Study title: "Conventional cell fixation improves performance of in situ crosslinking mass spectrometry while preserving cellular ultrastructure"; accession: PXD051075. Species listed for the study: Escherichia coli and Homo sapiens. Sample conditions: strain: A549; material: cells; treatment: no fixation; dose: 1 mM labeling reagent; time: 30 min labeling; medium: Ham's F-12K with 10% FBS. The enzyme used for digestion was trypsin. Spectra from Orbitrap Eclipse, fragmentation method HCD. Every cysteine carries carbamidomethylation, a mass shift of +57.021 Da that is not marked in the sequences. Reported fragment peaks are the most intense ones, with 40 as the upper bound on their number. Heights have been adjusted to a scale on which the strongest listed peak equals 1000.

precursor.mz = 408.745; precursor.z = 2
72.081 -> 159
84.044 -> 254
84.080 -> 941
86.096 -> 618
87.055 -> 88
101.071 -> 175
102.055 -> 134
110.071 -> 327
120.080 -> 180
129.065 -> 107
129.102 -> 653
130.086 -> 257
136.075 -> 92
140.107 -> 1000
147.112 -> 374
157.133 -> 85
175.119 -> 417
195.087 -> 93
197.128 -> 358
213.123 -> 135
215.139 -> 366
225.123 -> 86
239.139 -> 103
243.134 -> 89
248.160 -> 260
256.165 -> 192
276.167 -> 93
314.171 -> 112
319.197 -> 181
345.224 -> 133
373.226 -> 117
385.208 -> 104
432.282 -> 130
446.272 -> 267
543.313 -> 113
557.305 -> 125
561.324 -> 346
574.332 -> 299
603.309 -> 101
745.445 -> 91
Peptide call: AK[Propionyl]ELATK
Probability: 0.90
Lower-ranked matches: none
Modified residues: propionylation on K2; Formula: C36H65N9O12; Monoisotopic mass: 815.4753 Da; Matched intensity: 52%; Cleavages seen: 6 of 6; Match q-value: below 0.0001; Taxon: Homo sapiens; Observed mass: 815.475 Da; Order taken from the database: none
What each peak is: 84.080 is immonium K-17, 129.102 is y1-18, 86.096 is immonium L/I, 147.112 is y1, 561.324 is y5, 248.160 is y2, 130.086 is y1-17, 84.044 is immonium E-18, 256.165 is b2, 319.197 is y3, 102.055 is immonium E, 432.282 is y4, 373.226 is y6(2+), 543.313 is y5-18, 314.171 is internal-ELA, 385.208 is b3, 239.139 is b2-17, 276.167 is b5-18(2+), 745.445 is y6